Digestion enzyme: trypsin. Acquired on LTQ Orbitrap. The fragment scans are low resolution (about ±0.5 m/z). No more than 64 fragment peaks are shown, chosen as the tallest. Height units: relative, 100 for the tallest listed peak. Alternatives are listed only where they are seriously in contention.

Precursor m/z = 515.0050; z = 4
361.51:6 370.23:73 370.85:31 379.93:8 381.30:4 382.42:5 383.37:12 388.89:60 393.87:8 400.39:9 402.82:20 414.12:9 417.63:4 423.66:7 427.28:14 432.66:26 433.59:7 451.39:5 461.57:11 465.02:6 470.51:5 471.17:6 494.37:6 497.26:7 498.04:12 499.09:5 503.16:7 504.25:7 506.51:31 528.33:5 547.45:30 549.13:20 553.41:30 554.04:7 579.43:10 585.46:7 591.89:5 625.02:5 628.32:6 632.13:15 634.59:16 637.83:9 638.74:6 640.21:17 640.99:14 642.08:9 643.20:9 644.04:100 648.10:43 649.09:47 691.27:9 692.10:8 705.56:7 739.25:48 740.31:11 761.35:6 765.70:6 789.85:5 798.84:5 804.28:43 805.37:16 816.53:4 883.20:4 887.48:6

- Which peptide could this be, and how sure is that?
    KGVDEFSHC(+57.02)VHLVSWEK (0.95)

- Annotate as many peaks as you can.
  644.04 [y16+++]; 649.09 [b11++]; 648.10 [y10++ or y5]; 553.41 [y13+++]; 549.13 [y4]; 461.57 [y11+++]; 579.43 [y9++]; 637.83 [b16+++ or y16-H2O+++]; 400.39 [b4]; 691.27 [y11++]; 761.35 [y6]

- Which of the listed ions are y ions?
  y4, y6, y9, y11, y13 and y16.